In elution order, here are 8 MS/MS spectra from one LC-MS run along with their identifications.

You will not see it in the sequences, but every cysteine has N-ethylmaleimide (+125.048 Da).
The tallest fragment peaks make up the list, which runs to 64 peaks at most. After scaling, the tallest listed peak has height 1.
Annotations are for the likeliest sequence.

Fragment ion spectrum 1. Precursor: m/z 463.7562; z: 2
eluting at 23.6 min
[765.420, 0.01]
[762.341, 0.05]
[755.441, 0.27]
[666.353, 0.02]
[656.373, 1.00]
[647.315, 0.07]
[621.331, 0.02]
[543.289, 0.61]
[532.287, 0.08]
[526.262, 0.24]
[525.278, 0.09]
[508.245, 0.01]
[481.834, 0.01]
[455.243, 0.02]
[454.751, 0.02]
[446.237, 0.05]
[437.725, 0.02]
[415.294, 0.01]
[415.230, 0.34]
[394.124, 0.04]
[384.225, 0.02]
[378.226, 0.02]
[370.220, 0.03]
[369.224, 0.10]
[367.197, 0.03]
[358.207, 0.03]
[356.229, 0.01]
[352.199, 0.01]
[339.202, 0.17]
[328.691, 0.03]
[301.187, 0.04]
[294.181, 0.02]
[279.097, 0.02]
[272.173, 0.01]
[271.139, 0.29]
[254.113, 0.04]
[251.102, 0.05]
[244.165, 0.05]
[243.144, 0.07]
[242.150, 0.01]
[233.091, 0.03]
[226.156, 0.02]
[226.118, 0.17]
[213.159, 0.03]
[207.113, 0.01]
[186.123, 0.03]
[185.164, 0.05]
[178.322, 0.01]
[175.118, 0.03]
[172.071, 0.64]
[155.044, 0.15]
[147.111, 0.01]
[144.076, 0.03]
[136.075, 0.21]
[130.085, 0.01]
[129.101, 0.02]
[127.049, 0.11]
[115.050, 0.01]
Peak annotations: y1 = 147.111, y2 = 244.165, y3 = 301.187, y4 = 358.207, y5 = 415.230, y6 = 543.289, y7 = 656.373, y7²⁺ = 328.691, y8 = 755.441, y8²⁺ = 378.226, b2 = 172.071, b3 = 271.139, b4 = 384.225, y1-H2O = 129.101, y1-NH3 = 130.085, y2-H2O = 226.156, y6-NH3 = 526.262, b2-NH3 = 155.044, b3-NH3 = 254.113, b4-NH3 = 367.197, a2 = 144.076, a3 = 243.144, a4 = 356.229, p-H2O²⁺ = 454.751, p-NH3²⁺ = 455.243, int(GG) = 115.050, int(VL-CO) = 185.164, int(VL) = 213.159, int(LQ) = 242.150
Peptide: GNVLQGGGPK
Probability: 0.99
Other possibilities: none in contention
Matched intensity: 73%
Bonds covered: 8 of 9
Probably co-isolated: YDDYPPR, 2+, precursor 463.21. Ions: y1 = 175.118, y2 = 272.173, b2 = 279.097, y3 = 369.224, b3 = 394.124, y4 = 532.287, y5 = 647.315, y6 = 762.341

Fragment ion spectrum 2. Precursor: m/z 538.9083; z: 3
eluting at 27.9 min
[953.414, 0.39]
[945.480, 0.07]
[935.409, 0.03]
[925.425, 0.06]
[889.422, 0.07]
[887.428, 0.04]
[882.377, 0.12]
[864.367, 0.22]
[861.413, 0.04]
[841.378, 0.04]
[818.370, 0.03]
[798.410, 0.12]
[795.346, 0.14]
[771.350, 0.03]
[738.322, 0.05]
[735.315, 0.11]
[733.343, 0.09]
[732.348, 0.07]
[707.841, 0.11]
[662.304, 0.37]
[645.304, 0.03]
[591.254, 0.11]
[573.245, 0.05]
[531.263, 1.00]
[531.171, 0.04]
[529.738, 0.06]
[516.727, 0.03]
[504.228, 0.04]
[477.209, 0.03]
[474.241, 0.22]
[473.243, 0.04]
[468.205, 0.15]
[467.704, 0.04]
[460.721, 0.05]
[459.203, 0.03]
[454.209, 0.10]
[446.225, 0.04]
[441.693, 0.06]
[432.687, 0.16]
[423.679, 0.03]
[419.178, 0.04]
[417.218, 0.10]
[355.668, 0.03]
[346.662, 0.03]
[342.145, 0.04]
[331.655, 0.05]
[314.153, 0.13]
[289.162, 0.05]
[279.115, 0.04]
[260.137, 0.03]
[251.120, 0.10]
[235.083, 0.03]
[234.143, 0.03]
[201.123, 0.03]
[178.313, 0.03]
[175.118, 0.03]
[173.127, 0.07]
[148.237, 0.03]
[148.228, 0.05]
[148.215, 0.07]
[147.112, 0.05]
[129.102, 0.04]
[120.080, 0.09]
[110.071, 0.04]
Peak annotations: y1 = 175.118, y3 = 289.162, y5 = 417.218, y6 = 474.241, y7 = 531.263, y8 = 662.304, y8²⁺ = 331.655, y9 = 733.343, b4 = 504.228, b5 = 591.254, b6 = 738.322, b7 = 795.346, b8 = 882.377, b8²⁺ = 441.693, b9 = 953.414, b9²⁺ = 477.209, b5-H2O = 573.245, b8-H2O = 864.367, b8-H2O²⁺ = 432.687, b9-H2O = 935.409, b9-H2O²⁺ = 468.205, a9 = 925.425, immonium F = 120.080
Peptide: RM(ox)AESFGSAMGGGAGGR
Probability: 0.99
Other possibilities: none in contention
Matched intensity: 63%
Bonds covered: 11 of 16

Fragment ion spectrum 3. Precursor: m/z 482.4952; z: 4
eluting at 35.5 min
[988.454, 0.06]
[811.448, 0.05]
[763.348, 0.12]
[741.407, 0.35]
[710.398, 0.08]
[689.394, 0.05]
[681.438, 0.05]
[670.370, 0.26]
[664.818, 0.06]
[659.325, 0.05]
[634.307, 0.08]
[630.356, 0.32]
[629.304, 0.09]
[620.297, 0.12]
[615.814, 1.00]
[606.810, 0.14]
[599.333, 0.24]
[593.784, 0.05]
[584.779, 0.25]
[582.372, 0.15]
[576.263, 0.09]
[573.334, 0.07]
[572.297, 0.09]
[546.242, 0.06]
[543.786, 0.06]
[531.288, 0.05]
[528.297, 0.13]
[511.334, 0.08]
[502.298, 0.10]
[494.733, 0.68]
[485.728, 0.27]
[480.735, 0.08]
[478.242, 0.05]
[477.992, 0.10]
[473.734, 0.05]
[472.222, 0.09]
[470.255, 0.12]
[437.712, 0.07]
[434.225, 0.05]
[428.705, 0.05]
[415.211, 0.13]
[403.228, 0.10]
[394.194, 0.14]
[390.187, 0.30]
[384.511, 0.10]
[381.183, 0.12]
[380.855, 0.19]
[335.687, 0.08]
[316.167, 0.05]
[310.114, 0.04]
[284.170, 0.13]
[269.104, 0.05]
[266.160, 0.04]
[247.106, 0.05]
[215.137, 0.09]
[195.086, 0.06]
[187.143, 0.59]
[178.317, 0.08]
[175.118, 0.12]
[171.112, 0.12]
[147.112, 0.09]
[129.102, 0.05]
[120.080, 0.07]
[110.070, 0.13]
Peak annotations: y1 = 147.112, y2 = 284.170, y3 = 415.211, y4 = 528.297, y5 = 599.333, y6 = 670.370, y6²⁺ = 335.687, y7 = 741.407, y9²⁺ = 470.255, b2 = 195.086, b3 = 310.114, b5 = 546.242, b6 = 659.325, b7²⁺ = 394.194, b8²⁺ = 437.712, b9 = 988.454, b9²⁺ = 494.733, b11²⁺ = 593.784, b12²⁺ = 629.304, b13²⁺ = 664.818, y1-H2O = 129.102, y2-H2O = 266.160, b8-H2O²⁺ = 428.705, b9-H2O²⁺ = 485.728, b11-H2O²⁺ = 584.779, b12-H2O²⁺ = 620.297, p-H2O⁴⁺ = 477.992, p-NH3⁴⁺ = 478.242, int(MH) = 269.104, int(ALM) = 316.167, immonium H = 110.070
Peptide: GHDVHIQSNPTAAALMHK
Probability: 0.99
Other possibilities: none in contention
Matched intensity: 46%
Bonds covered: 14 of 17

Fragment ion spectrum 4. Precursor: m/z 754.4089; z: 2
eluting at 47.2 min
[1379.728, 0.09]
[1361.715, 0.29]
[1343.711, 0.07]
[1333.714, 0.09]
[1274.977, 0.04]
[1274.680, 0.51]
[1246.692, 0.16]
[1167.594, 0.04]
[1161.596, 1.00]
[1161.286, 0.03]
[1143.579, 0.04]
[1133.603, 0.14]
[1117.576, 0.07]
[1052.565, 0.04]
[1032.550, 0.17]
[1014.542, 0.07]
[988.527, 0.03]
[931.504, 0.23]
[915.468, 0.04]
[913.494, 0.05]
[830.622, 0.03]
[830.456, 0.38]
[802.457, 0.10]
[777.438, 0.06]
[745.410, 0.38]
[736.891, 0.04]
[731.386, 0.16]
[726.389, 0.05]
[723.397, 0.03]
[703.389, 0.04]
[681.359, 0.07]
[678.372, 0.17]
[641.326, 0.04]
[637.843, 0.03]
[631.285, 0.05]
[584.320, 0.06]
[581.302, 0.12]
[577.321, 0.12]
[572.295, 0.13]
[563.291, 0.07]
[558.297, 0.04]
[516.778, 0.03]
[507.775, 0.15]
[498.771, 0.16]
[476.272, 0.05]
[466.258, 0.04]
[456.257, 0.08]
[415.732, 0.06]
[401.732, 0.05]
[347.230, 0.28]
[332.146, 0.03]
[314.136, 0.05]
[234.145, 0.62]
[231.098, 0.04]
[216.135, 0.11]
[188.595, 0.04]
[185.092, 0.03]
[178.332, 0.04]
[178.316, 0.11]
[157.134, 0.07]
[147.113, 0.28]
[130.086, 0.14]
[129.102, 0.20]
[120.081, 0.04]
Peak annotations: y1 = 147.113, y2 = 234.145, y3 = 347.230, y4 = 476.272, y5 = 577.321, y6 = 678.372, y7 = 777.438, y9 = 1052.565, y10 = 1167.594, b4 = 456.257, b5 = 584.320, b6 = 731.386, b7 = 830.456, b7²⁺ = 415.732, b8 = 931.504, b8²⁺ = 466.258, b9 = 1032.550, b9²⁺ = 516.778, b10 = 1161.596, b10²⁺ = 581.302, b11 = 1274.680, b11²⁺ = 637.843, b12 = 1361.715, b12²⁺ = 681.359, y1-H2O = 129.102, y1-NH3 = 130.086, y2-H2O = 216.135, b8-H2O = 913.494, b9-H2O = 1014.542, b9-H2O²⁺ = 507.775, b10-H2O = 1143.579, b10-H2O²⁺ = 572.295, b12-H2O = 1343.711, a2 = 157.134, a6 = 703.389, a7 = 802.457, a10 = 1133.603, a11 = 1246.692, a12 = 1333.714, p-H2O²⁺ = 745.410, int(TE) = 231.098, int(TTE-H2O) = 314.136, int(TTE) = 332.146, immonium F = 120.081
Peptide: ALRDQFVTTELSK
Probability: 0.99
Other possibilities: none in contention
Matched intensity: 87%
Bonds covered: 10 of 12

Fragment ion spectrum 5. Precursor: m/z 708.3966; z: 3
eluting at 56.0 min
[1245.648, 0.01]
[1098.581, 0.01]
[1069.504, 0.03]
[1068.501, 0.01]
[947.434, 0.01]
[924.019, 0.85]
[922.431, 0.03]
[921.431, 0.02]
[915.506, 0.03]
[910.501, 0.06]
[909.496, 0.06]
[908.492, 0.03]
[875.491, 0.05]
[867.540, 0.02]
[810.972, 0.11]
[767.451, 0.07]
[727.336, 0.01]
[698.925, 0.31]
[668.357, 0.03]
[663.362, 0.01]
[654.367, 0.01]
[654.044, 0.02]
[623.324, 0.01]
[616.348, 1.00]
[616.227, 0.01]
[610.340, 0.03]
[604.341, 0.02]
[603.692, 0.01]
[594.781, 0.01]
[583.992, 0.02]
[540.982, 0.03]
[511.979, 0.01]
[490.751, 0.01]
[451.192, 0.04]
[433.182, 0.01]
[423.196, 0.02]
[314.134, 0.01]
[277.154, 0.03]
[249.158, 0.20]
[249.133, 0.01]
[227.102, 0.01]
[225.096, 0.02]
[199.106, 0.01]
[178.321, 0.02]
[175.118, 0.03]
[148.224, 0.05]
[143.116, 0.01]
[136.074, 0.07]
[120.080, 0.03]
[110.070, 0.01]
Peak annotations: y1 = 175.118, y9 = 867.540, y13²⁺ = 698.925, y14²⁺ = 767.451, y15²⁺ = 810.972, y16²⁺ = 875.491, y16³⁺ = 583.992, y17²⁺ = 924.019, y17³⁺ = 616.348, y18³⁺ = 654.044, b2 = 277.154, b6 = 727.336, y17-NH3²⁺ = 915.506, b17-H2O²⁺ = 909.496, a2 = 249.158, int(PE-CO) = 199.106, int(SH) = 225.096, int(PE) = 227.102, int(PES) = 314.134, int(PESH) = 451.192, immonium H = 110.070, immonium Y = 136.074
Peptide: YIPESHPYIRPAAGALVLR
Probability: 0.90
Other possibilities: none in contention
Matched intensity: 84%
Bonds covered: 8 of 18

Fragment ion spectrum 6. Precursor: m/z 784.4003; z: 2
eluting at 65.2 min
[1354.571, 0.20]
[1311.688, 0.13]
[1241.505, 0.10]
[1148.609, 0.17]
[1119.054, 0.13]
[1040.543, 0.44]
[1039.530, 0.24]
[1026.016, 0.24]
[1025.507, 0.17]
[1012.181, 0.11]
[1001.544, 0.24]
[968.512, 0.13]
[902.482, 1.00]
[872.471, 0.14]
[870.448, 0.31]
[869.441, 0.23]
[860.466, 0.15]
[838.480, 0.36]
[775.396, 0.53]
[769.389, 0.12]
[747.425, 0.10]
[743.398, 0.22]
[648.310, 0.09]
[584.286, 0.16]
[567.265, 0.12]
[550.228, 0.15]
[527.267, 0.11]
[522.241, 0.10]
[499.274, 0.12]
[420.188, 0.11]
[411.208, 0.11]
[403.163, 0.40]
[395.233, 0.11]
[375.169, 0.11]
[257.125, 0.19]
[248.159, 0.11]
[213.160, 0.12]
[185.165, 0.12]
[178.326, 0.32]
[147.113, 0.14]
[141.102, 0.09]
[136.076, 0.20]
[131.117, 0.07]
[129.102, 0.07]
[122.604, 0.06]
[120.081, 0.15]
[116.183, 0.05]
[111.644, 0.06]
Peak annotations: y8 = 902.482, y9 = 1001.544, y10 = 1148.609, y11 = 1311.688, b2 = 257.125, b3 = 420.188, b4 = 567.265, y8-CH4SO = 838.480, b3-NH3 = 403.163, b4-NH3 = 550.228, b5-H2O = 648.310, p-H2O²⁺ = 775.396, immonium F = 120.081, immonium Y = 136.076
Peptide: QQYFVPAM(ox)EGLLR
Probability: 0.90
Other possibilities: none in contention
Matched intensity: 43%
Bonds covered: 4 of 12

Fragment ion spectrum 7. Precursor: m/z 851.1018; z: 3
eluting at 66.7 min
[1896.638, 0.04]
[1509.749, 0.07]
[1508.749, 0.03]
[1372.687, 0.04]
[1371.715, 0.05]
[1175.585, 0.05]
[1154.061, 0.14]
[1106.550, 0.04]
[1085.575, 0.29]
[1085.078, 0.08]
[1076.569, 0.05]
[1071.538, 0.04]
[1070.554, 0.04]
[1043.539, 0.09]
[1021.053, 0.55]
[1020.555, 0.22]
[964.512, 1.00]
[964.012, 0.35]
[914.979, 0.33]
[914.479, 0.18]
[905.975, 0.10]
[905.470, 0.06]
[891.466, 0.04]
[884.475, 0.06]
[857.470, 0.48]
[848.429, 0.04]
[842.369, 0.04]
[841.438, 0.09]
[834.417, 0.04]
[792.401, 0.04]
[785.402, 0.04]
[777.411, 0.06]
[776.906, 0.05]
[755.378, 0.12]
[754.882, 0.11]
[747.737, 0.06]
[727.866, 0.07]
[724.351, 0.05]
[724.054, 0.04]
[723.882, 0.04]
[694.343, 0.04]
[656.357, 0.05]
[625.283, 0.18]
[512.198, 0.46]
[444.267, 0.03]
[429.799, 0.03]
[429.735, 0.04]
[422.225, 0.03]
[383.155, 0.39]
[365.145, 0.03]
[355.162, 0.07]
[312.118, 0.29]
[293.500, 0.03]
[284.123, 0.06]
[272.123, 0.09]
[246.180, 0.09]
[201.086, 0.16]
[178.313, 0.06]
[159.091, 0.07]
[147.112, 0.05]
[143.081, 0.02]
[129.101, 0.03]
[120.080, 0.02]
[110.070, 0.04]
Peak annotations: y1 = 147.112, y2 = 246.180, y8 = 857.470, y9 = 1043.539, y16²⁺ = 914.479, y17²⁺ = 964.012, y18²⁺ = 1020.555, y19²⁺ = 1085.078, b3 = 312.118, b4 = 383.155, b5 = 512.198, b6 = 625.283, b7 = 724.351, b10 = 1106.550, b14 = 1508.749, b14²⁺ = 754.882, y1-H2O = 129.101, y15-NH3²⁺ = 841.438, y16-H2O²⁺ = 905.470, y16-NH3²⁺ = 905.975, y19-NH3²⁺ = 1076.569, b4-H2O = 365.145, a3 = 284.123, a4 = 355.162, int(AA) = 143.081, int(EA) = 201.086, int(EAA) = 272.123, immonium H = 110.070, immonium W = 159.091, b14²⁺ M+1 = 755.378, y16²⁺ M+1 = 914.979
Peptide: (pyro)-QEAAEIVEPRPPAHWPTGNIEVK
Probability: 0.99
Other possibilities: none in contention
Matched intensity: 57%
Bonds covered: 10 of 22

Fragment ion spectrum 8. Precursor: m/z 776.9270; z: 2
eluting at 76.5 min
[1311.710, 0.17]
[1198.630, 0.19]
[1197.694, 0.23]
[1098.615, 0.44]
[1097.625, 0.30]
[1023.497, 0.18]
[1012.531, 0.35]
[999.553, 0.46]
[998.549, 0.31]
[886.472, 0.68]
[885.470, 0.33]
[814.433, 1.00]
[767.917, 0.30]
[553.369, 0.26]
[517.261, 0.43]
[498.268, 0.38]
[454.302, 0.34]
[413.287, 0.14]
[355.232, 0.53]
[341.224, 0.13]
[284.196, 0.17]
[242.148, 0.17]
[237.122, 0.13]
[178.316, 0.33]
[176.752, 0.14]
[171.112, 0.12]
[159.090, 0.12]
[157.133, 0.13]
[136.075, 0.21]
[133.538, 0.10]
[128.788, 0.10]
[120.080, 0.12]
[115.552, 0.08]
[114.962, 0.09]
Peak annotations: y4 = 498.268, y9 = 1012.531, y10 = 1198.630, y11 = 1311.710, b2 = 242.148, b3 = 355.232, p-H2O²⁺ = 767.917, immonium W = 159.090
Peptide: QLLWSLTNVPPER
Probability: 0.90
Other possibilities: none in contention
Matched intensity: 24%
Bonds covered: 4 of 12

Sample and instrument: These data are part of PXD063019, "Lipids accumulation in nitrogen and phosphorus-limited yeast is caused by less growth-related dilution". Organisms in this study: Yarrowia lipolytica and Rhodotorula toruloides. The sample: strain: IFO0880; material: cells; method: label-free data-dependent acquisition, Orbitrap Fusion Lumos. Enzyme: trypsin. Precursor fragmentation: HCD.